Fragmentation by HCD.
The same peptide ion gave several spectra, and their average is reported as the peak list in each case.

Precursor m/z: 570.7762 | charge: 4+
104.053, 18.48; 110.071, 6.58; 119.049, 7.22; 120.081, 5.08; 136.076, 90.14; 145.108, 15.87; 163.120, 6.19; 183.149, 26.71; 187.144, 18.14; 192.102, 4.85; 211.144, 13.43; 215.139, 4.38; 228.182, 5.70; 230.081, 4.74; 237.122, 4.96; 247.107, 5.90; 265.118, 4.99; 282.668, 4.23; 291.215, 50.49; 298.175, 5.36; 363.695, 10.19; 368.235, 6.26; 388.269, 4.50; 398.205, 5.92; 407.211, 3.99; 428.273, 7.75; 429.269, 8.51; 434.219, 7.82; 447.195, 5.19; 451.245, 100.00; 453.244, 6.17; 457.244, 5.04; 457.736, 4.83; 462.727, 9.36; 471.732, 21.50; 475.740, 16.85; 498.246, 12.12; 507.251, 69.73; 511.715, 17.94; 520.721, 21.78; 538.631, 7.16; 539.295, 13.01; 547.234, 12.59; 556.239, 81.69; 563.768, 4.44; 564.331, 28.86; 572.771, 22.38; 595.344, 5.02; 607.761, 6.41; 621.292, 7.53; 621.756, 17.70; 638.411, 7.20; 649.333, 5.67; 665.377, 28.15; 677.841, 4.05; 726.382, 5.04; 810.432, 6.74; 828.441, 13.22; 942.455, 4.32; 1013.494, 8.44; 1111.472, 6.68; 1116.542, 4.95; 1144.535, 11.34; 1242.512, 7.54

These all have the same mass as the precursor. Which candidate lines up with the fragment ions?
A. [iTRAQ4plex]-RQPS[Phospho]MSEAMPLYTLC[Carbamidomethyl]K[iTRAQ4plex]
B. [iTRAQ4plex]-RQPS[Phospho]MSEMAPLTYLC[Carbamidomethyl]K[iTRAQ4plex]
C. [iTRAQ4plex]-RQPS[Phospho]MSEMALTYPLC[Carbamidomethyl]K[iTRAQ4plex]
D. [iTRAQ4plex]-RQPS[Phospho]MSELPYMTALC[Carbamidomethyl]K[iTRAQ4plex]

[iTRAQ4plex]-RQPS[Phospho]MSEAMPLYTLC[Carbamidomethyl]K[iTRAQ4plex], option A.

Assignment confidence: confident
Peaks accounted for: 104.05 imm M, 136.08 imm Y, 145.11 cleaved tag, 183.15 internal-PL-CO, 211.14 internal-PL, 215.14 b2++, 237.12 internal-YT-CO, 247.11 internal-YT-H2O, 265.12 internal-YT, 282.67 y3++, 291.22 y1, 298.18 b4-H3PO4++, 363.70 b5-H3PO4++, 407.21 b6-H3PO4++, 429.27 b2, 434.22 y2-NH3, 447.20 b6-H2O++, 451.25 y2, 471.73 b7-H3PO4++, 507.25 b8-H3PO4++, 511.72 b7-H2O++, 520.72 b7++, 547.23 b8-H2O++, 556.24 b8++, 564.33 y3, 572.77 b9-H3PO4++, 595.34 b4-H3PO4, 621.29 b10-H3PO4++, 621.76 b9++, 665.38 y4, 677.84 b11-H3PO4++, 726.38 b5-H3PO4, 810.43 y5-H2O, 828.44 y5, 942.46 b7-H3PO4, 1013.49 b8-H3PO4, 1111.47 b8, 1144.54 b9-H3PO4, 1242.51 b9